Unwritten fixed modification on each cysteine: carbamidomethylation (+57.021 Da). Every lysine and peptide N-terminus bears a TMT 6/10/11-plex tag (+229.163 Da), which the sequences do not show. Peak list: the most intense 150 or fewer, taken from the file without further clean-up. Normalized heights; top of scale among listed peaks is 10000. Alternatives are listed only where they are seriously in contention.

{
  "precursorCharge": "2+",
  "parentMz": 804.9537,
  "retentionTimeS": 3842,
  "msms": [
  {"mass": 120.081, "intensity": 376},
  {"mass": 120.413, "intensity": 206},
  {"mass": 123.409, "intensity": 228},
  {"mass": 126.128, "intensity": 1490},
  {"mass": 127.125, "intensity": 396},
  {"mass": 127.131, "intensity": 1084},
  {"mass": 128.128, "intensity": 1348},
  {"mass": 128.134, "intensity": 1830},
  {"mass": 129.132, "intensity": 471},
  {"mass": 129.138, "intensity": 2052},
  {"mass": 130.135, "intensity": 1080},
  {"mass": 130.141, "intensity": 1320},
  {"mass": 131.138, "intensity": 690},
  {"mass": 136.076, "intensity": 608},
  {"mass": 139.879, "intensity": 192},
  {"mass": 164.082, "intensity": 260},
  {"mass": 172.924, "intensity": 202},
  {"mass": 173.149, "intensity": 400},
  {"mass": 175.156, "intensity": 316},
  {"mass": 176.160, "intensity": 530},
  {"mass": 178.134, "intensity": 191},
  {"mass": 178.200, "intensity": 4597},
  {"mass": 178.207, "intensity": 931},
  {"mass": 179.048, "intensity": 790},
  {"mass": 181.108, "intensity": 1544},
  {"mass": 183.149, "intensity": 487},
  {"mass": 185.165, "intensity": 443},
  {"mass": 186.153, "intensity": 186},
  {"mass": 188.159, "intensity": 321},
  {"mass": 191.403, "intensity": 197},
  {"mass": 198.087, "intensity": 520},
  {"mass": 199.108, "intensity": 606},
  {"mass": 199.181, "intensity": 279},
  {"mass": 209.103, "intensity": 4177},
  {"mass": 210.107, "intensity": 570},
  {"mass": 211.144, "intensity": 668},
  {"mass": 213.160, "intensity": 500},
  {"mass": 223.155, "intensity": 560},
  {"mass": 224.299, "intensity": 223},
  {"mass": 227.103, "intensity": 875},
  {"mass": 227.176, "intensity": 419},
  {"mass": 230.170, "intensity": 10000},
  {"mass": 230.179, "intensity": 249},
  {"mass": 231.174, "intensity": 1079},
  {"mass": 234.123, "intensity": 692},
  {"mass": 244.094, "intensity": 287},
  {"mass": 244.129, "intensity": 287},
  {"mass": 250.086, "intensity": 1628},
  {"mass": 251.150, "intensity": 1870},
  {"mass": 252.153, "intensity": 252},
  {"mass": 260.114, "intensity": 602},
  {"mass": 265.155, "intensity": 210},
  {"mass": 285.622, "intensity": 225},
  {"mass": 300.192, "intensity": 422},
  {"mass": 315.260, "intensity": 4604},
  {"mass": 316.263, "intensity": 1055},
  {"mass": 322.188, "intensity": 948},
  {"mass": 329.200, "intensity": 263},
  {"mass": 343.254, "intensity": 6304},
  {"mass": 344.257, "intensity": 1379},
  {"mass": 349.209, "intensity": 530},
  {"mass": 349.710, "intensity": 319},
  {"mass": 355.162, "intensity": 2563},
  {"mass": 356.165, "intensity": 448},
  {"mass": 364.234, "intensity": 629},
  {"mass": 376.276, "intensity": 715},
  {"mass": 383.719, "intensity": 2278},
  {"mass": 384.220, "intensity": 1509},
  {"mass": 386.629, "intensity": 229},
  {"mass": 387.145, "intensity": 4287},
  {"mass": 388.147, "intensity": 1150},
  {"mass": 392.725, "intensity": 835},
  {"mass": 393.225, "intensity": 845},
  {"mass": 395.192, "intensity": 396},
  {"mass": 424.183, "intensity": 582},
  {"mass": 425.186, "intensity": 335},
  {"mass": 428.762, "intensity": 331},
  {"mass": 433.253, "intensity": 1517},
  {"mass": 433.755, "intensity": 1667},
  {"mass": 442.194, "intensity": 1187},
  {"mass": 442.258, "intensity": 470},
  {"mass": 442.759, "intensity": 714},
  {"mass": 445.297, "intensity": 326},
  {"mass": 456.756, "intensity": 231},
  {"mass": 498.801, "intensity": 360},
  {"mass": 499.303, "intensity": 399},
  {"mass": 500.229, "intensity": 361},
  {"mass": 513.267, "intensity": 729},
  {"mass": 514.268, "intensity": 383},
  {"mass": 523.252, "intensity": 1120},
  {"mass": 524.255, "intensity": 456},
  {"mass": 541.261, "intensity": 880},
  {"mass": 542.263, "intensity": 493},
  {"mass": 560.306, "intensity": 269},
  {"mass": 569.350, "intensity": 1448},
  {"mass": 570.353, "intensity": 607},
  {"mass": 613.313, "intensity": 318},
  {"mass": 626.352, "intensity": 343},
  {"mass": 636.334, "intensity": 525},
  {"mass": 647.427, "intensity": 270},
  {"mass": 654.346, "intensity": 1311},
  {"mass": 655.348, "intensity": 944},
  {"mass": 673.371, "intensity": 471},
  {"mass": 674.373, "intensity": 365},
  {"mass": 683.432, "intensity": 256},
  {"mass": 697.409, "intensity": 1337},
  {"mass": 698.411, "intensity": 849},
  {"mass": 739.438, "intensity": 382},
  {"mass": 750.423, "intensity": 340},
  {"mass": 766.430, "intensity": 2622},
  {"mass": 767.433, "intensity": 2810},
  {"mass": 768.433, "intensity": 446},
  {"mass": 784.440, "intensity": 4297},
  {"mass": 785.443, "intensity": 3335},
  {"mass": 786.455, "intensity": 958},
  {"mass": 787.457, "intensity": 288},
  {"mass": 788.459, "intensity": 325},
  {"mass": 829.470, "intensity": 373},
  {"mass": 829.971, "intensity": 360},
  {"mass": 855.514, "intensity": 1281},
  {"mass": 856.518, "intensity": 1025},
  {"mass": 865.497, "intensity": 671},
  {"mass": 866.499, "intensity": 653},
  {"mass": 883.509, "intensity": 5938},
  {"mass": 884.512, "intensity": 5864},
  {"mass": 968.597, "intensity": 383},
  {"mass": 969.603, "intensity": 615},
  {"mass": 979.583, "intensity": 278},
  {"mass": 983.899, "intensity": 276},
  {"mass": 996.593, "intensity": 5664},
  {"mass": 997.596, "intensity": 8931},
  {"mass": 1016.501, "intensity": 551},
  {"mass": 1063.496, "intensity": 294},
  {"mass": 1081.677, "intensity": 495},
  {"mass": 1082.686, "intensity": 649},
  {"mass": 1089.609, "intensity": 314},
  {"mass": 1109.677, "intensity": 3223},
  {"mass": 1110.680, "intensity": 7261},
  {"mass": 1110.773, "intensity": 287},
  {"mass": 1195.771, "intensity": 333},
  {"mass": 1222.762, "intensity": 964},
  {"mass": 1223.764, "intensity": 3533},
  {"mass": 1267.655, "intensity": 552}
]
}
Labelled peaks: 179.05 y1, 250.09 y2, 387.15 y3, 500.23 y4, 613.31 y5, 456.76 y8²⁺, 343.25 b1, 569.35 b3, 697.41 b4, 784.44 b5, 883.51 b6, 996.59 b7, 1109.68 b8, 1222.76 b9, 766.43 b5-H2O, 865.50 b6-H2O, 315.26 a1, 855.51 a6, 968.60 a7, 1081.68 a8, 300.19 int. SVL, 322.19 int. LHA, 355.16 int. PEQ, 364.23 int. LLH, 442.19 int. PEQS, 541.26 int. PEQSV, 654.35 int. PEQSVL, 230.17 cleaved tag, 126.13 reporter ion, 127.13 reporter ion, 127.13 reporter ion, 128.13 reporter ion, 128.13 reporter ion, 129.13 reporter ion, 129.14 reporter ion, 130.14 reporter ion, 130.14 reporter ion, 131.14 reporter ion, 231.17 cleaved tag 13C, 316.26 a1 13C, 344.26 b1 13C, 356.17 int. PEQ 13C, 388.15 y3 13C, 542.26 int. PEQSV 13C, 570.35 b3 13C, 655.35 int. PEQSVL 13C, 698.41 b4 13C, 785.44 b5 13C, 856.52 a6 13C, 866.50 b6-H2O 13C, 884.51 b6 13C, 1082.69 a8 13C
Possible identities: {"IPEQSVLLLHAC": "confident"}
Modifications: only the fixed ones
Formula: C69[13C]4H122N17[15N]O20S
Monoisotopic mass: 1607.8908 Da
Mass error: +1.3 ppm
Backbone bonds with an ion: 10 of 11
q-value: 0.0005
Protein match: Aspartate aminotransferase, mitochondrial (Got2, P05202)
Organism: Mus musculus
Measured neutral mass: 1607.893 Da
Residues the ladder does not order: P2-E3

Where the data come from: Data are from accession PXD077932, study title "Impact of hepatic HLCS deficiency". Taxon: Mus musculus. Recorded for this sample: run type: fraction series; material: liver; genotype: Hlcs floxed; time: 24 h fasted; tmt mix: eGFP-injected control and iCre-injected Hlcs liver knockout; fraction: 6. The proteins had been digested by trypsin. Acquired on Orbitrap Fusion Lumos with HCD.